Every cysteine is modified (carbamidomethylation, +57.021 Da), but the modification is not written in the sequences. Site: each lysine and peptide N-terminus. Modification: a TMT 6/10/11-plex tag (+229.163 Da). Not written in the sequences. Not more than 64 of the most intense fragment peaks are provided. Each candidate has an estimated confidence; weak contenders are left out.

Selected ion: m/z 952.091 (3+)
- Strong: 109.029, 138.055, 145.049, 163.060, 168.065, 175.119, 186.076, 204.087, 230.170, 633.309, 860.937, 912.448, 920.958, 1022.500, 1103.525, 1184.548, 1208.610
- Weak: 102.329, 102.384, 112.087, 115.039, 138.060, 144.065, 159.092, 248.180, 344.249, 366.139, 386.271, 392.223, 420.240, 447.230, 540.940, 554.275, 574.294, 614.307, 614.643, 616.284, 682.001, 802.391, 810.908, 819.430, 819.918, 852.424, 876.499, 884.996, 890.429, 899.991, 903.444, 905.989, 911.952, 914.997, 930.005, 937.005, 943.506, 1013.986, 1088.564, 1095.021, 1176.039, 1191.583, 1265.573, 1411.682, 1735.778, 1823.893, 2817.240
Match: RN(HexNAc2Hex5)FTAADWGQSR
Est. probability: 0.90
PTMs: an N-glycan of composition HexNAc2Hex5 on N2
Formula: C114[13C]4H185N24[15N]O56
Calculated monoisotopic mass: 2853.2502 Da
Bond coverage: 4 of 11
Species: Homo sapiens
Measured neutral mass: 2853.251 Da
Assigned peaks:
175.119 → y1
447.230 → y4
633.309 → y5
386.271 → b1
616.284 → y5-17
138.055 → HexNAc fragment
144.065 → HexNAc fragment
168.065 → HexNAc-2H2O
186.076 → HexNAc-H2O
204.087 → HexNAc
366.139 → HexHexNAc
614.307 → Y1^3
682.001 → Y2^3
819.430 → Y0^2
920.958 → Y1^2
1022.500 → Y2^2
1103.525 → Y3^2
1184.548 → Y4^2
1265.573 → Y5^2
112.087 → immonium R-17
159.092 → immonium W
230.170 → tag ion
614.643 → Y1^3 isotope

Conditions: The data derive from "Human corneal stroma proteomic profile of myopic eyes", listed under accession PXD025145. The sample under study is from Homo sapiens. Conditions of this sample: run type: fraction series; material: corneal stroma tissue (surgical lenticule); clinical group: myopia; tmt channels: low myopia (3 pools) and high myopia (3 pools); fraction: fraction 14. Digestion protease: trypsin. Instrument: Q Exactive, HCD.